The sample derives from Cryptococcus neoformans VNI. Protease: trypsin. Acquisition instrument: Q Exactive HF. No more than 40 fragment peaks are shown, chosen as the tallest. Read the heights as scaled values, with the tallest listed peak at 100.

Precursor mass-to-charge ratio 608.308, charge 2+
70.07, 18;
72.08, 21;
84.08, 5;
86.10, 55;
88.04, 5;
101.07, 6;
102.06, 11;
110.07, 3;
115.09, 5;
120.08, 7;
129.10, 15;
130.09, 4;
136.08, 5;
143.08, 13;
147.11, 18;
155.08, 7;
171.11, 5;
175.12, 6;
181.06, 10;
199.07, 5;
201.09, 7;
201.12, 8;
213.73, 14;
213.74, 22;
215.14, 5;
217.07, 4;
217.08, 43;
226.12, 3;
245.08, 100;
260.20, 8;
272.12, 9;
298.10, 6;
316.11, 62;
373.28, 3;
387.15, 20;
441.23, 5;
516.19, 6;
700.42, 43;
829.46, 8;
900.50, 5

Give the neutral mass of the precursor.
It comes to 1214.601 Da, via (m/z − 1.00728) × 2.

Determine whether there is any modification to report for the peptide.
No, none.

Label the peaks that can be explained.
b2 = 245.08, b3 = 316.11, immonium L/I = 86.10, y6 = 700.42, a2 = 217.08, b4 = 387.15, immonium P = 70.07, y1 = 147.11, y1-H2O = 129.10, int. AA = 143.08, immonium E = 102.06, int. EAA = 272.12, y2 = 260.20, y7 = 829.46, int. EA = 201.09, b5 = 516.19, b3-H2O = 298.10, int. PTEI = 441.23, a1 = 88.04, immonium K-NH3 = 84.08, y8 = 900.50, int. AA-CO = 115.09, y1-NH3 = 130.09, y3 = 373.28

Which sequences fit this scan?
DEAAEPTEILK, probability 99%

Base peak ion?
For m/z 245.08, the assignment is b2: the first 2 residues (DE), charge 1+.